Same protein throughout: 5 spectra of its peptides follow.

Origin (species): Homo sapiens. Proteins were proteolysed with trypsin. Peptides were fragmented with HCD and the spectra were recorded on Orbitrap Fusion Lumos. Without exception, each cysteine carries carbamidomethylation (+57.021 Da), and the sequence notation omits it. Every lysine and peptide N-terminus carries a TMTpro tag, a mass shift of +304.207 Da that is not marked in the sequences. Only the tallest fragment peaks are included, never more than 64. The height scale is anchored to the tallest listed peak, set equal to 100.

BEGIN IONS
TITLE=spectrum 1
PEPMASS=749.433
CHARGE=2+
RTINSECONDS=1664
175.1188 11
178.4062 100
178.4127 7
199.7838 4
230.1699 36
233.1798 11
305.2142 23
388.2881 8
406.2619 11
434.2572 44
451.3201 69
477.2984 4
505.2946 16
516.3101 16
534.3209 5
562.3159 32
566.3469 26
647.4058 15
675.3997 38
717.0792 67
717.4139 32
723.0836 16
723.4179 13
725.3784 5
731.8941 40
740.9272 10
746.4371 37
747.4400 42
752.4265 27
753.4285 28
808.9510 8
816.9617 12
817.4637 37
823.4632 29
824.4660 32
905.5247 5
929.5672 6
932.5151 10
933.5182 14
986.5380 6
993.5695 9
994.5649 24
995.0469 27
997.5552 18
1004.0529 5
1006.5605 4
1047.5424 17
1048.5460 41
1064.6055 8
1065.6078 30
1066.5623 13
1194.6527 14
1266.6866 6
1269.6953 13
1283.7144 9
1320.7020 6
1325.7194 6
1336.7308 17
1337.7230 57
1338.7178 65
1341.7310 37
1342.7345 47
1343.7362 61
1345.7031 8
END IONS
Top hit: EAGIAWDK
Estimated confidence: 99%
Fragment annotation: y1 at 451.3201, b1 at 434.2572, b4 at 675.3997, b5 at 746.4371, b3 at 562.3159, y4 at 823.4632, y3 at 752.4265, y2 at 566.3469, tag ion at 305.2142, b7 at 1047.5424, b2 at 505.2946, a4 at 647.4058, a1 at 406.2619, b6 at 932.5151, y6 at 993.5695, y7 at 1064.6055, a3 at 534.3209, a2 at 477.2984

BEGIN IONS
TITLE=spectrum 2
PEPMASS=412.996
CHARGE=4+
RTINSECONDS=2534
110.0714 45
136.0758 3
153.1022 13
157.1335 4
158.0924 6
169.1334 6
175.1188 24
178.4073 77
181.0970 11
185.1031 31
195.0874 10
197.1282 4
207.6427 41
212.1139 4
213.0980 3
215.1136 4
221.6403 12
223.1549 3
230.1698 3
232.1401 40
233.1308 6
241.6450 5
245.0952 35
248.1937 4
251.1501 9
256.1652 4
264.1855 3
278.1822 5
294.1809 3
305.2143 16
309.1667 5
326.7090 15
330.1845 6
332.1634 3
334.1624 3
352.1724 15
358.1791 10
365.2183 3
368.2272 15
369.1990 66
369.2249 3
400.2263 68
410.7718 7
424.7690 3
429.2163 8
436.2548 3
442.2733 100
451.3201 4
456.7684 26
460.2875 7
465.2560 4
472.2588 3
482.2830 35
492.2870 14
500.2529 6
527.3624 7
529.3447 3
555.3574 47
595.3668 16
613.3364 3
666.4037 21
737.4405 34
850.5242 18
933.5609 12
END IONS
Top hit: HLPM(+15.99)IAALLHGR
Estimated confidence: 99%
Fragment annotation: b1 at 442.2733, b4^2+ at 400.2263, y3 at 369.1990, b2 at 555.3574, imm. H at 110.0714, y2 at 232.1401, int(PM(+15.99)) at 245.0952, y4 at 482.2830, y7 at 737.4405, y3^2+ at 185.1031, b5^2+ at 456.7684, y1 at 175.1188, y6 at 666.4037, y8 at 850.5242, y5 at 595.3668, tag ion at 305.2143, b3^2+ at 326.7090, y3-NH3 at 352.1724, b6^2+ at 492.2870, y9-CH4SO at 933.5609, b1^2+ at 221.6403, int(LPM(+15.99)) at 358.1791, int(HG) at 195.0874, int(LH) at 251.1501, int(PM(+15.99)IA) at 429.2163, a2 at 527.3624, int(PM(+15.99)IAA) at 500.2529, y1-NH3 at 158.0924, y4-NH3^2+ at 233.1308, y4^2+ at 241.6450, b2^2+ at 278.1822, y4-NH3 at 465.2560, y2-NH3 at 215.1136, int(IAA) at 256.1652, y7^2+ at 369.2249, int(M(+15.99)IA) at 332.1634, int(LH-CO) at 223.1549, int(PM(+15.99)IAAL) at 613.3364

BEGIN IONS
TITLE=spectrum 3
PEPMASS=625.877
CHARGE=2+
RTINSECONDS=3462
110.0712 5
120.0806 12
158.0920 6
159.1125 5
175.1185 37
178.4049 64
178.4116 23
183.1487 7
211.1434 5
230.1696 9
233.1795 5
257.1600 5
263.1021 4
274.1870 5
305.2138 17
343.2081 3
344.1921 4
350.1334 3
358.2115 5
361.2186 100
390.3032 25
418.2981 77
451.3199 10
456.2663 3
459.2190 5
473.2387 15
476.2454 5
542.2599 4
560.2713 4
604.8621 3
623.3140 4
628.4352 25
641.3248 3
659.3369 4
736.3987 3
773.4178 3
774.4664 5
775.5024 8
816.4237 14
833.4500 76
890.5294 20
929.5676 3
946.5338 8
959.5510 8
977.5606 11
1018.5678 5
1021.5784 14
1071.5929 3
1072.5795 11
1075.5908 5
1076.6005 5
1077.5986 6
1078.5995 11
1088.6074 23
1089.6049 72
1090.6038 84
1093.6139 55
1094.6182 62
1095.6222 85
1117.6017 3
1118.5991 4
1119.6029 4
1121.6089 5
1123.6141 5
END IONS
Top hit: LPLFDSVR
Estimated confidence: 99%
Fragment annotation: y3 at 361.2186, b1 at 418.2981, y7 at 833.4500, y1 at 175.1185, a1 at 390.3032, b3 at 628.4352, b5 at 890.5294, tag ion at 305.2138, int(PLFD) at 473.2387, y7-NH3 at 816.4237, imm. F at 120.0806, b6 at 977.5606, b6-H2O at 959.5510, b4 at 775.5024, int(PL-CO) at 183.1487, y1-NH3 at 158.0920, y4 at 476.2454, int(PL) at 211.1434, y2 at 274.1870, int(PLF) at 358.2115, y2-NH3 at 257.1600, y4-NH3 at 459.2190, y5 at 623.3140, y3-NH3 at 344.1921, int(FD) at 263.1021, int(PLFDS) at 560.2713, int(PLFDSV) at 659.3369, y3-H2O at 343.2081, y6 at 736.3987, int(FDS) at 350.1334

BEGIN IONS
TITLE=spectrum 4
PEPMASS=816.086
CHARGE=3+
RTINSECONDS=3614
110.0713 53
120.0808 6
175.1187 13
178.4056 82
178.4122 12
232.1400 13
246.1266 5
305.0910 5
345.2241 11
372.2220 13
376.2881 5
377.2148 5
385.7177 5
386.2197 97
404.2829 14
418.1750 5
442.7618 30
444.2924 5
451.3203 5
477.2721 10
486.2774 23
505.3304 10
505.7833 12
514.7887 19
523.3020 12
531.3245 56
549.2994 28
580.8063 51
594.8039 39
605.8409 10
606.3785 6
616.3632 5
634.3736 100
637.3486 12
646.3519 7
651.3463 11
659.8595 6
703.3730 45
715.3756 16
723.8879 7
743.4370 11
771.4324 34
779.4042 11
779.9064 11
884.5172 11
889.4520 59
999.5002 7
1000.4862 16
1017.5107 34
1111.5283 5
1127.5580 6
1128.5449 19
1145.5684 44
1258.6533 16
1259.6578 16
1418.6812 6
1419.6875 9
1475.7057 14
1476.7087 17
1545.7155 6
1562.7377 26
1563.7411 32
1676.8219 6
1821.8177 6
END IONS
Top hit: VTEHLSGCIQQWGDSVLGR
Estimated confidence: 99%
Fragment annotation: b3 at 634.3736, b4^2+ at 386.2197, y8 at 889.4520, y5 at 531.3245, imm. H at 110.0713, y7 at 703.3730, y10 at 1145.5684, b8^2+ at 594.8039, b4 at 771.4324, y9 at 1017.5107, y14 iso1 at 1563.7411, b5^2+ at 442.7618, y14 at 1562.7377, b6^2+ at 486.2774, y10-NH3 at 1128.5449, b7^2+ at 514.7887, y13 iso1 at 1476.7087, b10^2+ at 715.3756, y11 iso1 at 1259.6578, y11 at 1258.6533, y9-NH3 at 1000.4862, y13 at 1475.7057, b1 at 404.2829, y1 at 175.1187, y2 at 232.1400, b7-H2O^2+ at 505.7833, y3 at 345.2241, b11^2+ iso1 at 779.9064, a4 at 743.4370, b9^2+ at 651.3463, b11^2+ at 779.4042, b5 at 884.5172, b2 at 505.3304, b6-H2O^2+ at 477.2721, y12 iso1 at 1419.6875, y9-H2O at 999.5002, y6 at 646.3519, y10-H2O at 1127.5580, y12 at 1418.6812, a3 at 606.3785, y14-NH3 at 1545.7155, b3-H2O at 616.3632, int(SGC) at 305.0910, b4-H2O^2+ at 377.2148, int(LSGC) at 418.1750, y4 at 444.2924, a1 at 376.2881

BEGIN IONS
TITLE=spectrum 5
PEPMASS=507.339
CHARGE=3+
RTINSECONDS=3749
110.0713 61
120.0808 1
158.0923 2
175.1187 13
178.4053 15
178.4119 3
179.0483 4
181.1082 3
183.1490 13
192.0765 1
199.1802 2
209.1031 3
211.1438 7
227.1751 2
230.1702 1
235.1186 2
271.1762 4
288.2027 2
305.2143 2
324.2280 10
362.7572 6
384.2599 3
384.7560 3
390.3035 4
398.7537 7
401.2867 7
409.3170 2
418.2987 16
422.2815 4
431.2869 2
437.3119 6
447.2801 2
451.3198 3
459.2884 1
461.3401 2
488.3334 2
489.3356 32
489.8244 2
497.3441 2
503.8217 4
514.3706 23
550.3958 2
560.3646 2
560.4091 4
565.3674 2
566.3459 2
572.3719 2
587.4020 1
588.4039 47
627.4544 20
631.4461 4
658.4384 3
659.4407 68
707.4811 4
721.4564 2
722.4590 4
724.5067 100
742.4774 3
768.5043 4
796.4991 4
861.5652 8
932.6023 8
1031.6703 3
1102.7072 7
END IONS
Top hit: LAVAHPLLLLR
Estimated confidence: 99%
Fragment annotation: y6 at 724.5067, b4 at 659.4407, imm. H at 110.0713, b3 at 588.4039, b2 at 489.3356, y4 at 514.3706, y5 at 627.4544, b1 at 418.2987, int(PL-CO) at 183.1490, y1 at 175.1187, int(PLL) at 324.2280, y8 at 932.6023, y7 at 861.5652, y10 at 1102.7072, b5^2+ at 398.7537, int(PL) at 211.1438, y3 at 401.2867, y6^2+ at 362.7572, int(PLLL) at 437.3119, b5 at 796.4991, a4 at 631.4461, a3 at 560.4091, y6-NH3 at 707.4811, a5 at 768.5043, y2-NH3 at 271.1762, b7^2+ at 503.8217, a1 at 390.3035, y9 at 1031.6703, int(AH) at 209.1031, y3-NH3 at 384.2599, int(AH-CO) at 181.1082, y7^2+ at 431.2869, y2 at 288.2027, int(LL-CO) at 199.1802, tag ion at 305.2143, b8^2+ at 560.3646, int(HP) at 235.1186, int(LL) at 227.1751, y4-NH3 at 497.3441, b6^2+ at 447.2801, int(PLLLL) at 550.3958, y1-NH3 at 158.0923, a2 at 461.3401

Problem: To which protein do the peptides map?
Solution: Integrator complex subunit 1 (INTS1, Q8N201).